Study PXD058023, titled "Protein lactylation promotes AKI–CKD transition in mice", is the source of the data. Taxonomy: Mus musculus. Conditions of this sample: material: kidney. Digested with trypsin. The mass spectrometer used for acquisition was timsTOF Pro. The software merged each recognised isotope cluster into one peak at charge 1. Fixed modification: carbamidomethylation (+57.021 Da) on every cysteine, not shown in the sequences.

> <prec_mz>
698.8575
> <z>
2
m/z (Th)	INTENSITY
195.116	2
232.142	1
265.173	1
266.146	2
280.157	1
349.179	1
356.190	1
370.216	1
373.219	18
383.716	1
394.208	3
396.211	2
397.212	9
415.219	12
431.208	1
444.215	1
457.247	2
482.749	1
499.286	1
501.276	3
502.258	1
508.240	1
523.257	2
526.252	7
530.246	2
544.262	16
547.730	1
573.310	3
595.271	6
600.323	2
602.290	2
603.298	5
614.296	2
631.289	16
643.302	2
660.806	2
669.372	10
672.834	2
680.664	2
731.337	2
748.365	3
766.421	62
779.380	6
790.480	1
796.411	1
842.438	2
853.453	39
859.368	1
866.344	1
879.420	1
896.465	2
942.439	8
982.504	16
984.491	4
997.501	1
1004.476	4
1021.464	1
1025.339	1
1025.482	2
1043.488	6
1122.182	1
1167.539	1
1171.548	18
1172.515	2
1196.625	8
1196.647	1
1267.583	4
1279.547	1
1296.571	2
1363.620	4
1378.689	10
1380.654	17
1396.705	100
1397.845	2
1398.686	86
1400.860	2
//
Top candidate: EAK[+86.0368]ESPPAQPTR - high, 90%
Modifications: hydroxyisobutyrylation on K3
Chemical formula: C59H97N17O22
Monoisotopic mass: 1395.6994 Da
Error: +0.7 ppm
Matched intensity: 57%
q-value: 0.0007
Protein match: Mitochondrial potassium channel ATP-binding subunit (Abcb8, Q9CXJ4)
Specificity: one end was not made by the enzyme
Order not shown by the fragments: E1-A2, P7-A8, P10-R12
Annotated peaks: y3-NH3 (356.190), y3 (373.219), y7 2+ (383.716), int. PPAQ (394.208), b3-H2O (397.212), b3 (415.219), y9-H2O 2+ (482.749), y4 (501.276), b4-H2O (526.252), b4 (544.262), a5 (603.298), b5 (631.289), y6 (669.372), y7 (766.421), y8 (853.453), b8-NH3 (879.420), y9 (982.504), y10 (1196.625), precursor (1396.705)